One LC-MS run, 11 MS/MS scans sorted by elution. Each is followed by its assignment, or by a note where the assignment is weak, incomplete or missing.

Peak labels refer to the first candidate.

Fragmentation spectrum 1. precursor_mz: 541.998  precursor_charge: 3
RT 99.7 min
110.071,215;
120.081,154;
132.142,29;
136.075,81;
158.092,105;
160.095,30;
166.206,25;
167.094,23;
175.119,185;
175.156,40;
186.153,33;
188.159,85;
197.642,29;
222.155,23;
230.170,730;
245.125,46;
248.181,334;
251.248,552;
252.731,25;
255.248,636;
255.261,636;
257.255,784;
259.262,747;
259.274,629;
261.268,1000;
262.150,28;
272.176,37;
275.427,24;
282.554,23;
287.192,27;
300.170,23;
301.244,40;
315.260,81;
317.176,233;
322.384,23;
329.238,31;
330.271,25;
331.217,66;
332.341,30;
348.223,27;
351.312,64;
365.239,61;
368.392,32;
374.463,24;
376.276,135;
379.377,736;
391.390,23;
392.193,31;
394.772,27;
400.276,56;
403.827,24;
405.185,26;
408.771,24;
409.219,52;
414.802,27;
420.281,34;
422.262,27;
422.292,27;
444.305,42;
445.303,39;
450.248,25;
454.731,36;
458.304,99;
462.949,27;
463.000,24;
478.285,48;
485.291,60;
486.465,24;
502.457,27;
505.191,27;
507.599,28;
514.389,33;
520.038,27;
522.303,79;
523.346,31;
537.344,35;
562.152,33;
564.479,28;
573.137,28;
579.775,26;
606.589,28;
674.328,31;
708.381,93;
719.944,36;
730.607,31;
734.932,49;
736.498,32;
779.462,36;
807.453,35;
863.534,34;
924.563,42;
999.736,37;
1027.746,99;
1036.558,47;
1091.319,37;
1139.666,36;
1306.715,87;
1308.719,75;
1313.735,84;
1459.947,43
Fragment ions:
120.08 F immonium
158.09 y1-17
175.12 y1
230.17 tag ion
245.13 y2-17
262.15 y2
392.19 y3-17
408.77 b3^2
409.22 y3
458.30 b4^2
522.30 y4
708.38 y5
807.45 y6
1036.56 y8
Top hit: [+229.1629]-K[+229.1629]QTVWLFSR at M+1 (good, 90%)
Mods: a TMT 6/10/11-plex tag on the N-terminus and a TMT 6/10/11-plex tag on K1
Theoretical neutral mass: 1621.9710 Da
Share of listed intensity explained: 15%

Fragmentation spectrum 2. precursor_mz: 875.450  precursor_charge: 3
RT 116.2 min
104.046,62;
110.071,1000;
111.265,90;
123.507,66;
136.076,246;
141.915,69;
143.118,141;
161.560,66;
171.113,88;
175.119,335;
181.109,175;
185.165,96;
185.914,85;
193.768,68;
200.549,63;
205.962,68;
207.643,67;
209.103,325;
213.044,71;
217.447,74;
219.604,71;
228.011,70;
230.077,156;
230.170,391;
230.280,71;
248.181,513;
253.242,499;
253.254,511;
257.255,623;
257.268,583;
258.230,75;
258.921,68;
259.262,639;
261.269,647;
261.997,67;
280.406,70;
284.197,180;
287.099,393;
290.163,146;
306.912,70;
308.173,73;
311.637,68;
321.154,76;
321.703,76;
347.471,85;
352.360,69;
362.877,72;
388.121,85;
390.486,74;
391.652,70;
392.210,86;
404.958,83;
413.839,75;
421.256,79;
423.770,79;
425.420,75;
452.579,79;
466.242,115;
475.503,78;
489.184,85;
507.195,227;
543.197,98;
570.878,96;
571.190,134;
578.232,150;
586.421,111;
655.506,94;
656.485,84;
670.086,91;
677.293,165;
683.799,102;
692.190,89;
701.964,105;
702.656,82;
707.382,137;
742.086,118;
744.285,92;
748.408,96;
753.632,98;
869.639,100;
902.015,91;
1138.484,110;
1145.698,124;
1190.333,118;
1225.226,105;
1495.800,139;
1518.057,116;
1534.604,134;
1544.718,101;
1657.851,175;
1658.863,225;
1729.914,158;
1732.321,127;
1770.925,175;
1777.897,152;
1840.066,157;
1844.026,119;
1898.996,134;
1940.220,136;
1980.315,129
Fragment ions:
110.07 H immonium
136.08 Y immonium
175.12 y1
230.08 b2
230.17 tag ion
287.10 b3
290.16 y5^2
321.15 y2-17
507.20 b5-64
543.20 a5
571.19 b5
578.23 b6-64
707.38 y6
1657.85 y12
1658.86 y12 13C
1770.93 y13
Top hit: DNGM[+15.9949]HAVIIYDDLSK[+229.1629]QAVAYR (tentative, 45%)

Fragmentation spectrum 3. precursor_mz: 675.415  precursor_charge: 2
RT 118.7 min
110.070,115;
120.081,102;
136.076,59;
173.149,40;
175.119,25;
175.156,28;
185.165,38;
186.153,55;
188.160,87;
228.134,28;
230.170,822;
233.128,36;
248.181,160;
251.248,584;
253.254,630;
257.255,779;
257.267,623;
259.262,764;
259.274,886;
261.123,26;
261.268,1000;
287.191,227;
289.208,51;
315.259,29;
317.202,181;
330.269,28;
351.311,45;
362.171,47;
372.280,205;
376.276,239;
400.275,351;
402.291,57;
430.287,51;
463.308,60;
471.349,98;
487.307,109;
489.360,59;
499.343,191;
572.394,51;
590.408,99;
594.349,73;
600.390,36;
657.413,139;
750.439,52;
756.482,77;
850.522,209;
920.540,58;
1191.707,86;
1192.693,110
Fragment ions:
230.17 tag ion
289.21 a1
317.20 b1
376.28 y1
402.29 a2
430.29 b2
463.31 y2
487.31 b3
572.39 a4
594.35 y3
600.39 b4
657.41 b5
750.44 y5
756.48 b6
920.54 y7
Top hit: [+229.1629]-SLGLGVMSK[+229.1629] (good, 90%)
Mods: a TMT 6/10/11-plex tag on the N-terminus and a TMT 6/10/11-plex tag on K9
Theoretical neutral mass: 1348.8154 Da
Share of listed intensity explained: 21%
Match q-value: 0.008
Protein match: CD109 antigen (MGAL_10B009140, A0A8B6GYA0)
Residues: 793-801

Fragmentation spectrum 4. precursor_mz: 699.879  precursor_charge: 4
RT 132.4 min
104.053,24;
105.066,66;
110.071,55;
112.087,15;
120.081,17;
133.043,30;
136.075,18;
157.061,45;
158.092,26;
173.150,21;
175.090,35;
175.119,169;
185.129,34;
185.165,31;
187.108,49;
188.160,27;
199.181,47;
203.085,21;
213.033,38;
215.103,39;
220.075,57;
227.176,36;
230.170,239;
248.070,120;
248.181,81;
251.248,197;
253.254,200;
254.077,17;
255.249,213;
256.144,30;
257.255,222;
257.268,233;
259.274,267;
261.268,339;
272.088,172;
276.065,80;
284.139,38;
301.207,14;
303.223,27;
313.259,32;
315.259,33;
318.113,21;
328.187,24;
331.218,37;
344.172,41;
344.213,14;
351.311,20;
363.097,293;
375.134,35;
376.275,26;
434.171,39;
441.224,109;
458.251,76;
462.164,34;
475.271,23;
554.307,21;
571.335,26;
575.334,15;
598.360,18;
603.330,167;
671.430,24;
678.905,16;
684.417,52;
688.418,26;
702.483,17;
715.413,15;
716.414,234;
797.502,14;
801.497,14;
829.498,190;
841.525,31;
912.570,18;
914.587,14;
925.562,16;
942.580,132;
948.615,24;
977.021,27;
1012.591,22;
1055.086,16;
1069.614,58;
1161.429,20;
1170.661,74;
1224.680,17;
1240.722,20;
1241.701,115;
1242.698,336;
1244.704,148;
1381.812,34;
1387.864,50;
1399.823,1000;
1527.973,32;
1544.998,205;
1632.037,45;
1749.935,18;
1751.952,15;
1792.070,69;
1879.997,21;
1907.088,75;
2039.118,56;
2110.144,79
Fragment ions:
104.05 M immonium
112.09 R-17 immonium
120.08 F immonium
133.04 C(cam) immonium
158.09 y1-17
175.12 y1
220.08 a2
230.17 tag ion
248.07 b2
363.10 b3
434.17 a4
462.16 b4
702.48 y4
948.62 y6
1055.09 y15^2
1527.97 y10-17
1545.00 y10
1632.04 y11
1792.07 y12
1907.09 y13
Top hit: SC[+57.0215]DVILAMDC[+57.0215]SPAAK[+229.1629]FVVK[+229.1629]AR (firm, 99%)
Mods: carbamidomethylation on C2, carbamidomethylation on C10, a TMT 6/10/11-plex tag on K15 and a TMT 6/10/11-plex tag on K19
Theoretical neutral mass: 2795.4902 Da
Share of listed intensity explained: 20%
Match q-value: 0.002
Protein match: Vitellogenin (MGAL_10B083961, A0A8B6F3S5)
Residues: 2280-2300

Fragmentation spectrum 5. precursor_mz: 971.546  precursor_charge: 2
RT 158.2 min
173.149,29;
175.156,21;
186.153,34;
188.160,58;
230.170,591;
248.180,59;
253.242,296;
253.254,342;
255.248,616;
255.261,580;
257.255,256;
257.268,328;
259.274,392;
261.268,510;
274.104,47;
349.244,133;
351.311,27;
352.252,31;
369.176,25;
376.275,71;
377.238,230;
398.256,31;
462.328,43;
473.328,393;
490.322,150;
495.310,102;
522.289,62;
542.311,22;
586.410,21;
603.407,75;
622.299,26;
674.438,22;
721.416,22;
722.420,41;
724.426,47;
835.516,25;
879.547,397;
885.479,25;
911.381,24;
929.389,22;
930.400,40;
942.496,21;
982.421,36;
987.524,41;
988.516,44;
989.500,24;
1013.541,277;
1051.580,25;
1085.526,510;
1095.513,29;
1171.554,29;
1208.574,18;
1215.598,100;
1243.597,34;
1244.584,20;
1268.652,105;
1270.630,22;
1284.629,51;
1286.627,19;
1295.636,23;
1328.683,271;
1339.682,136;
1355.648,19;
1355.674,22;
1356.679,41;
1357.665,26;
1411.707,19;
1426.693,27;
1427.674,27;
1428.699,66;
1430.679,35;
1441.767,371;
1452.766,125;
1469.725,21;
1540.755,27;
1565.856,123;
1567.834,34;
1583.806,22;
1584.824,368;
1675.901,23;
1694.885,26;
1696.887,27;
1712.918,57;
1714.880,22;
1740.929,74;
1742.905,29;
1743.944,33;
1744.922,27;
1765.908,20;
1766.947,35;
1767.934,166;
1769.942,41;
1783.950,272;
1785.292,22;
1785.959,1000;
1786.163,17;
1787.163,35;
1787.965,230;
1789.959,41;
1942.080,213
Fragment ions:
230.17 tag ion
349.24 a1
376.28 y1
377.24 b1
462.33 a2
473.33 y2
490.32 b2
586.41 y3
603.41 b3
674.44 b4
1085.53 b8
1215.60 a10
1243.60 b10
1268.65 y10
1328.68 a11
1339.68 y11
1356.68 b11
1452.77 y12
1565.86 y13
1942.08 p
Top hit: [+229.1629]-FLLAGC[+57.0215]GDGTIIPK[+229.1629] and a sodium ion in place of a proton (+21.982 Da), position not fixed by the fragments (good, 90%)

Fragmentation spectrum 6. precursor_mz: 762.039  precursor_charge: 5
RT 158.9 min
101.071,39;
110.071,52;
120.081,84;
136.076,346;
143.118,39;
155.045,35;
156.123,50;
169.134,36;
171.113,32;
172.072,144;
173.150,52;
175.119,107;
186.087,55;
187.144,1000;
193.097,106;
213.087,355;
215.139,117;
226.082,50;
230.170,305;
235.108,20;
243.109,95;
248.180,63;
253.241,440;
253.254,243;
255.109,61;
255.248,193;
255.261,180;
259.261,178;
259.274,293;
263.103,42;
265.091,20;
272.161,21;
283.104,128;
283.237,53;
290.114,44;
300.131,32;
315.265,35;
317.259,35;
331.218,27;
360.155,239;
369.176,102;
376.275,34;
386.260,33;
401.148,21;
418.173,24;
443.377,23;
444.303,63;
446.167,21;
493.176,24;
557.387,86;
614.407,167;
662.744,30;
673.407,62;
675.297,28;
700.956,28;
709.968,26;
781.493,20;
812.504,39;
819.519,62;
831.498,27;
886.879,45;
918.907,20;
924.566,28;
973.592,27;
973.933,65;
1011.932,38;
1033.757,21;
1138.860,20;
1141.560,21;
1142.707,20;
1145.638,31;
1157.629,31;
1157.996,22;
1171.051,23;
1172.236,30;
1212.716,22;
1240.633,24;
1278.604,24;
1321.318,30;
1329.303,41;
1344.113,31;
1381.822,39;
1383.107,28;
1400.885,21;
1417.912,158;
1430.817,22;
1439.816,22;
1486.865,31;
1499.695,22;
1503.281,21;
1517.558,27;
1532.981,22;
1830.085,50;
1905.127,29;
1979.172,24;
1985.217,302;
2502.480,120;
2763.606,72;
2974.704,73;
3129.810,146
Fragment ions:
101.07 Q immonium
120.08 F immonium
136.08 Y immonium
175.12 y1
187.14 a2
215.14 b2
230.17 tag ion
243.11 internal GNA
272.16 b3
300.13 internal GNAG
360.16 internal PDF
369.18 b4-17
673.41 internal SDIK[+229.1629]
675.30 internal PDFISD
700.96 y8-17^2
781.49 y14^3
831.50 y10^2
1329.30 y17^2
1400.89 y8-17
1417.91 y8
1985.22 y13
3129.81 y21
Top hit: TIGNAGYPDFISDIK[+229.1629]PILEDK[+229.1629]SK[+229.1629]SQIIR (good, 90%)
Mods: a TMT 6/10/11-plex tag on K15, a TMT 6/10/11-plex tag on K21 and a TMT 6/10/11-plex tag on K23
Theoretical neutral mass: 3805.1598 Da
Share of listed intensity explained: 40%
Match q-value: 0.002
Protein match: Vitellogenin (MGAL_10B083961, A0A8B6F3S5)
Residues: 581-608

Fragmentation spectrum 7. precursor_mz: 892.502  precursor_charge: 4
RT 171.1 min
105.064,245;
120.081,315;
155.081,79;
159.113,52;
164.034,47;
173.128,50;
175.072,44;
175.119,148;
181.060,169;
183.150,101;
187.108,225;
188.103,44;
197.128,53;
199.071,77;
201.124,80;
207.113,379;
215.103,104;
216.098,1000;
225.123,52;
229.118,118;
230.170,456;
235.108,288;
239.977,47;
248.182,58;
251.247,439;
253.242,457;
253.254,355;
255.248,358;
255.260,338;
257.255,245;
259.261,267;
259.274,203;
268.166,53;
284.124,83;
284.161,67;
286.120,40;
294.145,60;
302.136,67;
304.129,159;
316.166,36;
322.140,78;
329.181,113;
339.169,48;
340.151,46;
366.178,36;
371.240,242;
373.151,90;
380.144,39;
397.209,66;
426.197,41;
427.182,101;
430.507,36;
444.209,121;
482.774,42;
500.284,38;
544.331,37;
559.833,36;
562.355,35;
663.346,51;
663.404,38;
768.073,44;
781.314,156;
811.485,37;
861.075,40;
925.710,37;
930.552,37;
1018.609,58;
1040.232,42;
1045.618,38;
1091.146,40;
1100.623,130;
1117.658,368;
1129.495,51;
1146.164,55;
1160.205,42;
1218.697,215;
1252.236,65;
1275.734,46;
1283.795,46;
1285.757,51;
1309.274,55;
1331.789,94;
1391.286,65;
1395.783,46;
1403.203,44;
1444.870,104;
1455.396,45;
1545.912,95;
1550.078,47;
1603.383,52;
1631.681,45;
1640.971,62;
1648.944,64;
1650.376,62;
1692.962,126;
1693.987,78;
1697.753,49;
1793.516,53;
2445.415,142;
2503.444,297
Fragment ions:
120.08 F immonium
175.12 y1
188.10 a2
199.07 b2-17
216.10 b2
230.17 tag ion
268.17 internal LGP
284.12 internal DVS-18
302.14 internal DVS
304.13 internal SFS-18
322.14 internal SFS
329.18 b3
371.24 y3
397.21 internal GPIE
426.20 b4-18
427.18 b4-17
444.21 b4
500.28 y4
544.33 internal EGK[+229.1629]
562.36 internal GK[+229.1629]F
663.35 y5
663.40 internal GK[+229.1629]FT
1045.62 y14-17^2
1100.62 y7-17
1117.66 y7
1218.70 y8
1252.24 y18^2
1331.79 y9
1444.87 y10
1545.91 y11
Top hit: SQLDVSFSSLGPIEGK[+229.1629]FTLLTPK[+229.1629]YEPVR (firm, 99%)
Mods: a TMT 6/10/11-plex tag on K16 and a TMT 6/10/11-plex tag on K23
Theoretical neutral mass: 3565.9802 Da
Share of listed intensity explained: 37%
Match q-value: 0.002

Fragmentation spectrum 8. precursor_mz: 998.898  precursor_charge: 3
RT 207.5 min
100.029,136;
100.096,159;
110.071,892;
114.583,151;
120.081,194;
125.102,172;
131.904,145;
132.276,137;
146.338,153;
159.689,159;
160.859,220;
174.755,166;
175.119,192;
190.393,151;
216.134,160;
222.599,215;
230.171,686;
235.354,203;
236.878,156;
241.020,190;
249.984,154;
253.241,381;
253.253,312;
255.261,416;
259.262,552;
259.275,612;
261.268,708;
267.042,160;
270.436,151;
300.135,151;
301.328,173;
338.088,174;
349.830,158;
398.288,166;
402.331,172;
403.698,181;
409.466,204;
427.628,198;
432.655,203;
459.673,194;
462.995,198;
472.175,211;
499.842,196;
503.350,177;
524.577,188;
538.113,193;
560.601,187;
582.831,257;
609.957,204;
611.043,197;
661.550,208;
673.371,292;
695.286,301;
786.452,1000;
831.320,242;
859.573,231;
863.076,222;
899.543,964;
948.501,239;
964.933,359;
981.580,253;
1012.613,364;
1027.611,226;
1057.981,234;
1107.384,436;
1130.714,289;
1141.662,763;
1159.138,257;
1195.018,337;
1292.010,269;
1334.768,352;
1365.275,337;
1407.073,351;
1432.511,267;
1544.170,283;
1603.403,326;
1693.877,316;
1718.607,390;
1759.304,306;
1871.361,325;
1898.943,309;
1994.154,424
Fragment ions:
110.07 H immonium
120.08 F immonium
230.17 tag ion
673.37 b4
786.45 b5
899.54 b6
1012.61 b7
1141.66 b8
1334.77 y10
Top hit: [+229.1629]-DVTQLLIEFHAYPAVSYLSQLK[+229.1629] at M+1 (tentative, 40%)

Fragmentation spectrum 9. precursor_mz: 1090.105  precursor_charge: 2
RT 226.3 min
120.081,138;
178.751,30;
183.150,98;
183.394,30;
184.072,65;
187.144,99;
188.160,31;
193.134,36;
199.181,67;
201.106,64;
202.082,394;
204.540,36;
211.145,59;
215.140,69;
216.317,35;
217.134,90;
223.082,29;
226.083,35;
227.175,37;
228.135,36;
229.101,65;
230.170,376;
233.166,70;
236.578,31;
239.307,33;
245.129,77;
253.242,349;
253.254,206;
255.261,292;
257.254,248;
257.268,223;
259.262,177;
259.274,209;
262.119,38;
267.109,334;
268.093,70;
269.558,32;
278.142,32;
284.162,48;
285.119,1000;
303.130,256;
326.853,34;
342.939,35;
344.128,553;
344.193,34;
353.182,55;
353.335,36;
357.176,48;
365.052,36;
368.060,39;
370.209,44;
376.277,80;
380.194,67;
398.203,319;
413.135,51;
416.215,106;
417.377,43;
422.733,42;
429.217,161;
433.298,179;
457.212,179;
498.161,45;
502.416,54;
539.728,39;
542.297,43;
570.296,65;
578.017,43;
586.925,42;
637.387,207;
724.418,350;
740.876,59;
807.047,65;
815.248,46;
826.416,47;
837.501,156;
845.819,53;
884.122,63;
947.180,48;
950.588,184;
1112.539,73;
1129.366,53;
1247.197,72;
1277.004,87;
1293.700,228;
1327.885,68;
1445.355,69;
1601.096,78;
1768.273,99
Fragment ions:
120.08 F immonium
184.07 b2-18
202.08 b2
230.17 tag ion
262.12 internal GFG
285.12 b3-18
303.13 b3
344.13 internal PMD
376.28 y1
398.20 b4-18
416.22 b4
433.30 y2
457.21 internal LPMD
570.30 internal PMDLL
637.39 y4
724.42 y5
837.50 y6
950.59 y7
1293.70 y10
Top hit: NSTIIFPLPMDLLSGFGK[+229.1629] (firm, 99%)
Mods: a TMT 6/10/11-plex tag on K18
Theoretical neutral mass: 2178.1962 Da
Share of listed intensity explained: 48%
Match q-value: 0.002

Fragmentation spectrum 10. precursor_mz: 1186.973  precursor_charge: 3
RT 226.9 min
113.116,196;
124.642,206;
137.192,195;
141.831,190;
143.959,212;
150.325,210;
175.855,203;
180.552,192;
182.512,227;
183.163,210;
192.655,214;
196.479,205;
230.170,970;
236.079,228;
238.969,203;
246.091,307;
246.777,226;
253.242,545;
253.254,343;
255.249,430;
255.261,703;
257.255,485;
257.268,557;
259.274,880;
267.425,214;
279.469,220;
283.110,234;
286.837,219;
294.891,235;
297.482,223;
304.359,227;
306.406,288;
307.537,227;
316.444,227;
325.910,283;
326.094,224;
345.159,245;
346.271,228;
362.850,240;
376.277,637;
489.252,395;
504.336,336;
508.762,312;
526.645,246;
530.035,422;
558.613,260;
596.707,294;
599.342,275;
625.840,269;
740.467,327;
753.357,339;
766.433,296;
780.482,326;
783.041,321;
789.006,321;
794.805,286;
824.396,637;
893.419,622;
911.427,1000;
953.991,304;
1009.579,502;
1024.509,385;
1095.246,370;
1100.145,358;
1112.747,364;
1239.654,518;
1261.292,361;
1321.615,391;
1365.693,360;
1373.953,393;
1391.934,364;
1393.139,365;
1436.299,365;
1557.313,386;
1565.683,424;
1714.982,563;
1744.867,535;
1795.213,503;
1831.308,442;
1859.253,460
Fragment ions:
230.17 tag ion
376.28 y1
489.25 b3
504.34 y2
753.36 b5
780.48 y4
824.40 b6
893.42 b7-18
911.43 b7
1009.58 y6
1024.51 b8
Top hit: [+229.1629]-GSDYTASLTLGNLDVVNMSGILVTQYLQK[+229.1629] (good, 90%)
Mods: a TMT 6/10/11-plex tag on the N-terminus and a TMT 6/10/11-plex tag on K29
Theoretical neutral mass: 3557.9057 Da
Share of listed intensity explained: 22%
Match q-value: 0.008
Protein match: Mitochondrial import receptor subunit TOM40 (MGAL_10B074369, A0A8B6EVJ7)
Residues: 168-196

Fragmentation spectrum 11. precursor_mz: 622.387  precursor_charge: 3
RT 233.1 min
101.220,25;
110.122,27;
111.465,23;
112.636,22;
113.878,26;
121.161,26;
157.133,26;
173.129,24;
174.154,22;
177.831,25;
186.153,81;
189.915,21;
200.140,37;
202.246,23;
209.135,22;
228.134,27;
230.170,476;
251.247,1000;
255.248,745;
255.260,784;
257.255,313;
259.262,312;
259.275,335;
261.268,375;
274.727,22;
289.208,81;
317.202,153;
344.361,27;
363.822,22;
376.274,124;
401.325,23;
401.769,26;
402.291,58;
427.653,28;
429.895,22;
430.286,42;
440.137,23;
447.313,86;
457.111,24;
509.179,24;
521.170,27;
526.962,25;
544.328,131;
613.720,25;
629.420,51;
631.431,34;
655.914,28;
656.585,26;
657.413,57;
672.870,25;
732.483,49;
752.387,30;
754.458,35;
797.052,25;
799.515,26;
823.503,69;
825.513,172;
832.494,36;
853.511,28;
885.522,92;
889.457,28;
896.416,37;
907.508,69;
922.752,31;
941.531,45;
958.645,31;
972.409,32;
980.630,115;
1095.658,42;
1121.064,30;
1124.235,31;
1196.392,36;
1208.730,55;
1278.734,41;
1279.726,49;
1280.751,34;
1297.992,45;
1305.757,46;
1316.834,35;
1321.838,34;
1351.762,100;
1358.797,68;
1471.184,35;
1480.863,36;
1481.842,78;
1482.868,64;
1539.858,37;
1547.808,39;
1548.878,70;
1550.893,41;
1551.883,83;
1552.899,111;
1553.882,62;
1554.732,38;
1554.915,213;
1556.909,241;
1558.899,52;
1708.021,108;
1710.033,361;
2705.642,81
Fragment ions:
230.17 tag ion
289.21 a1
317.20 b1
376.27 y1
402.29 a2
430.29 b2
447.31 y2
544.33 b3
629.42 a4
631.43 y4
657.41 b4
732.48 y5
907.51 b6
958.65 y7
1095.66 y8
1208.73 y9
1305.76 b10
1321.84 y10
Top hit: [+229.1629]-SINILDILTALAK[+229.1629] + a sodium ion in place of a proton (+21.982 Da) (site open) (tentative, 40%)

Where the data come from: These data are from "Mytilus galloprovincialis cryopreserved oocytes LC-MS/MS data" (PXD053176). Sample source (organism): Mytilus galloprovincialis. Sample conditions: material: oocytes; multiplexed conditions: seawater control, DMSO 1.5 M, ethylene glycol 1.5 M, each cryoprotectant with flash freezing or monitored slow freezing; fraction: 8. The peptides result from digestion with trypsin. Spectra from LTQ Orbitrap Elite.